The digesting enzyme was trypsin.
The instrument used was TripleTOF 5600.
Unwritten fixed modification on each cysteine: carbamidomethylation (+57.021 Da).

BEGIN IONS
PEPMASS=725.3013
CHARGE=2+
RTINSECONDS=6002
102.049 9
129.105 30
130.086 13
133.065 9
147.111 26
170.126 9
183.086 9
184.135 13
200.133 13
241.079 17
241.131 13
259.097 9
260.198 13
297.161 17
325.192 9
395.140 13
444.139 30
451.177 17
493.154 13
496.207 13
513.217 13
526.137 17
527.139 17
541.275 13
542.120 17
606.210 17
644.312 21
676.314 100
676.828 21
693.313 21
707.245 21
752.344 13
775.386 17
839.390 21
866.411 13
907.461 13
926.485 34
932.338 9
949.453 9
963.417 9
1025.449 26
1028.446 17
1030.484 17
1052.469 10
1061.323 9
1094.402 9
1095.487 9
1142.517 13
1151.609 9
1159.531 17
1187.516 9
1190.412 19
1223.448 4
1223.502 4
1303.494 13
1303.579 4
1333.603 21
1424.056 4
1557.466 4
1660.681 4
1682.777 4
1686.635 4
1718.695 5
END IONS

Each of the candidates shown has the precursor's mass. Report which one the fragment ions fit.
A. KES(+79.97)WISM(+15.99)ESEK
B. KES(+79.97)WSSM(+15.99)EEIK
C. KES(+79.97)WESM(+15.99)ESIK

B (KES(+79.97)WSSM(+15.99)EEIK).

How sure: 0.90
Other candidates: KESWS(+79.97)SM(+15.99)EEIK, 0.10
Explained peaks, taking the likeliest candidate: 676.31 p-H3PO4^2, 147.11 y(1), 1025.45 y(8), 839.39 y(7), 1190.41 b(9), 775.39 y(7)-CH4SO, 130.09 y(1)-NH3, 260.20 y(2), 752.34 y(6), 1303.49 b(10), 932.34 b(7), 1223.50 y(10)-H3PO4